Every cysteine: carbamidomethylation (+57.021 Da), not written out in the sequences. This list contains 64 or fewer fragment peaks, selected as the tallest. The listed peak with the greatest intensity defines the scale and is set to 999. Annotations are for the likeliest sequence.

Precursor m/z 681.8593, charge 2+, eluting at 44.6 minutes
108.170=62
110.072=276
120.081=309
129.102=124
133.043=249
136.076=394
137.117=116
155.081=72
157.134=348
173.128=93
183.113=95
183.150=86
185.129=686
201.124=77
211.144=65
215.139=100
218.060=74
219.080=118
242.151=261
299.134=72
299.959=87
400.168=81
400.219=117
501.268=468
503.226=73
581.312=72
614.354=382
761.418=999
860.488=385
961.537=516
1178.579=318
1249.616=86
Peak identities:
* 120.08 = imm F
* 133.04 = imm C(cam)
* 157.13 = a2
* 173.13 = internal TV-28
* 183.11 = internal TV-18
* 185.13 = b2
* 201.12 = internal TV
* 215.14 = internal IT
* 218.06 = internal GC
* 242.15 = b3
* 400.22 = y4
* 501.27 = y5
* 503.23 = b5
* 614.35 = y6
* 761.42 = y7
* 860.49 = y8
* 961.54 = y9
* 1178.58 = b12
* 1249.62 = y12
Putative peptide: LAGCTVFITGASR(+10) (prob. 0.99)
Molecular formula: C52[13C]6H97N13[15N]4O18S | Mass error: +2.9 ppm | Backbone bonds with an ion: 10 of 12 | Source protein: Hydroxysteroid dehydrogenase-like protein 2 (HSDL2, Q6YN16) | Precursor neutral mass: 1361.704 Da | Order not shown by the fragments: G10-S12

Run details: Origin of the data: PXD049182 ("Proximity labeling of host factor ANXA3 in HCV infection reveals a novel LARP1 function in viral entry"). The study looks for host proteins near annexin A3 (ANXA3) in hepatitis C virus-infected hepatoma cells, using BioID2 proximity labeling with SILAC quantification. ANXA3-BioID2 or BioID2-only cells, HCV-infected or uninfected, were biotin-labeled. Sample details: organism: Homo sapiens; hepatitis C virus; strain: Huh7.5; material: cell lysate streptavidin pull-down; extract: biotinylated proteins, streptavidin enrichment, in-gel trypsin digest. Proteolysis was carried out with trypsin. Setup: Q Exactive, HCD.